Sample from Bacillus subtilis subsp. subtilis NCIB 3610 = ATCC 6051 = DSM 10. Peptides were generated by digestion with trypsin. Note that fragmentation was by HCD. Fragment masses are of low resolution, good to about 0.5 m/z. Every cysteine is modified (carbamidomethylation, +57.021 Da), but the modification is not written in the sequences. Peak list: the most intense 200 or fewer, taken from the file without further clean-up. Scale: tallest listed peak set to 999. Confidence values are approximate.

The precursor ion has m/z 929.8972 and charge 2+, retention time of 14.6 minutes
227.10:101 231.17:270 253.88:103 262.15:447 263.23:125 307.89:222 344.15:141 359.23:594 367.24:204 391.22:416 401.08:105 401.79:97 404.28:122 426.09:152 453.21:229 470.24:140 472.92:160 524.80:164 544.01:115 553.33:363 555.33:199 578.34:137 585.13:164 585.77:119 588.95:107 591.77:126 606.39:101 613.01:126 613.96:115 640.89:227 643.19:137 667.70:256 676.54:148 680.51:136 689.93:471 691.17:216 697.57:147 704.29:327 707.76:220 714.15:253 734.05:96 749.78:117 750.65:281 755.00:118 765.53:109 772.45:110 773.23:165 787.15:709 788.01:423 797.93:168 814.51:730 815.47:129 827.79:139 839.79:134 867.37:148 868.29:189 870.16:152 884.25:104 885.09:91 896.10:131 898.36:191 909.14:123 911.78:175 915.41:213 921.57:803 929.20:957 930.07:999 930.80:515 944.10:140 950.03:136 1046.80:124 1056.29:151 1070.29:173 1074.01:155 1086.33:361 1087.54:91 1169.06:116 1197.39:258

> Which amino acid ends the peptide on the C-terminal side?
The residue is arginine (R).

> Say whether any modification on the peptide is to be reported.
No, nothing to report.

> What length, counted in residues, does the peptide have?
Peptide length = 17 residues.

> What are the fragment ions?
| m/z | ion |
|---|---|
| 262.15 | y2 +SR |
| 391.22 | y3 +E |
| 787.15 | y7 |
| 915.41 | y8 +K |
| 1086.33 | y10 +GN |
| 231.17 | b2 +DD |
| 359.23 | b3 +Q |
| 773.23 | b7 |
| 898.36 | y8-NH3 |
| 544.01 | b5 or y10^2 |
| 788.01 | y7 isotope |

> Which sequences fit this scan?
1. DDQANNDGNKPPSDESR (99%)

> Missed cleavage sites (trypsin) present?
No.

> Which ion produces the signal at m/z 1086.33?
Ion: y10. m/z: 1086.33. Corresponds to the last 10 residues (GNKPPSDESR), charge 1+.

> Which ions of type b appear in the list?
b2, b3 and b7.